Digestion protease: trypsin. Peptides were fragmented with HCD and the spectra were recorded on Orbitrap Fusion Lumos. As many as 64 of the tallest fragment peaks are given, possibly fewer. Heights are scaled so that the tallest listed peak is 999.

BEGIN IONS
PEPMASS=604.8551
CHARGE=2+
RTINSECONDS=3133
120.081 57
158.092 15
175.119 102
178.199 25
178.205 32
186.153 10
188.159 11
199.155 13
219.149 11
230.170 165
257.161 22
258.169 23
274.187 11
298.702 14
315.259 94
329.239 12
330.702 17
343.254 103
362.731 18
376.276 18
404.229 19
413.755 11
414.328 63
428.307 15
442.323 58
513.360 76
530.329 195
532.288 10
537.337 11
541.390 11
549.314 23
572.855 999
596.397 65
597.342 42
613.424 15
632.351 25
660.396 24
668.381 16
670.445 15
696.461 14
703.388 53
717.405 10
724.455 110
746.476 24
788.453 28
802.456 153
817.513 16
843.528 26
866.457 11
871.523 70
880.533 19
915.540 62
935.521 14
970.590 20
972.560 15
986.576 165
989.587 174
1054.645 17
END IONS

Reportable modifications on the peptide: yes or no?
Modified: yes (a TMT 6/10/11-plex tag on the N-terminus and oxidation on M4).

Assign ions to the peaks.
y1 175.12; y2 274.19; y4 549.31; y7 866.46; b1 343.25; b2 442.32; b3 513.36; b4 660.40; b5 788.45; b6 935.52; y1-NH3 158.09; y2-NH3 257.16; y3-NH3 404.23; y4-NH3 532.29; y5-CH4SO 632.35; y6-CH4SO 703.39; y7-CH4SO 802.46; b4-CH4SO 596.40; b5-CH4SO 724.46; b6-CH4SO 871.52; b7-CH4SO 970.59; a1 315.26; a2 414.33; p-CH4SO(2+) 572.86; imm(F) 120.08; tag ion 230.17

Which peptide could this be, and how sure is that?
1) (tmt)-IVAM(ox)QFVR	99%

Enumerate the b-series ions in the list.
b1, b2, b3, b4, b5 and b6.

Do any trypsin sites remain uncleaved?
No site was missed.

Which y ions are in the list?
y1, y2, y4 and y7.